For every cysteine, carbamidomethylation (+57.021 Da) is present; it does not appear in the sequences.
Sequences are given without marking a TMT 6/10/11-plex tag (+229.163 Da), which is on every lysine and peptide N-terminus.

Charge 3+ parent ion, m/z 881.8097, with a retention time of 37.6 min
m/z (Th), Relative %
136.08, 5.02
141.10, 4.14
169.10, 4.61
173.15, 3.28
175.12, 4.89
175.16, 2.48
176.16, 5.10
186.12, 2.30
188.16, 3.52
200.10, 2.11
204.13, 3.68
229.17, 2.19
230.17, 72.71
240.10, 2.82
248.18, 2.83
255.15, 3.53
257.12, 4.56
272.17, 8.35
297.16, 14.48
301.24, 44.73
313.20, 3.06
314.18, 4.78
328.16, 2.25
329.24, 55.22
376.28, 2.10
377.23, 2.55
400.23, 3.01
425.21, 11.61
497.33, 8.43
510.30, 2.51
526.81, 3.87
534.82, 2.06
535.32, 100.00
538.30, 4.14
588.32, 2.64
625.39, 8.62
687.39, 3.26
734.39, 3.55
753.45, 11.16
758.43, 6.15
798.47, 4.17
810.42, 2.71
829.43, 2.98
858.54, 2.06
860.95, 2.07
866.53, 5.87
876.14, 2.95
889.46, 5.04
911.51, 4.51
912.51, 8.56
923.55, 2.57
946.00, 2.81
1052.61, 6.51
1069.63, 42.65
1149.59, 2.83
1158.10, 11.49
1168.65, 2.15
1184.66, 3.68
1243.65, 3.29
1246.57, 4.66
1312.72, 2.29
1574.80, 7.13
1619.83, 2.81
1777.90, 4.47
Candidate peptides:
#1 VPAQQLGTGSYQDPNTKQPR - high, 99%
PTMs: only the fixed ones
Formula: C109[13C]8H189N31[15N]2O36
Theoretical neutral mass: 2642.4182 Da
Species: Synechococcus elongatus
Observed mass: 2642.407 Da
Order not shown by the fragments: P2-A3, G9-S10, P14-N15, T16-K17
What each peak is: 136.08 is imm Y, 141.10 is internal PA-CO, 169.10 is internal PA, 175.12 is y(1), 200.10 is internal AQ, 230.17 is intact tag, 255.15 is y(2)-NH3, 257.12 is internal QQ, 272.17 is y(2), 297.16 is internal PAQ, 301.24 is a(1), 328.16 is internal AQQ, 329.24 is b(1), 400.23 is y(3), 425.21 is internal PAQQ, 497.33 is b(3), 526.81 is y(7)-NH3^2+, 535.32 is y(7)^2+, 538.30 is internal PAQQL, 625.39 is b(4), 753.45 is b(5), 798.47 is internal PNTKQ, 810.42 is y(12)^2+, 858.54 is y(5), 860.95 is y(13)^2+, 866.53 is b(6), 876.14 is precursor-NH3^3+, 889.46 is y(14)^2+, 923.55 is b(7), 946.00 is y(15)^2+, 1052.61 is y(7)-NH3, 1069.63 is y(7), 1149.59 is y(19)-NH3^2+, 1158.10 is y(19)^2+, 1168.65 is b(10), 1184.66 is y(8), 1312.72 is y(9), 1574.80 is b(13), 1619.83 is y(12), 1777.90 is y(14)

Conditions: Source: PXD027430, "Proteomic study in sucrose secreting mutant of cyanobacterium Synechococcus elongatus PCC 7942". The biological material was derived from Synechococcus elongatus PCC 7942 = FACHB-805. Experimental condition: strain: PCC 7942. Digestion was done with trypsin. The instrument used was Q Exactive HF.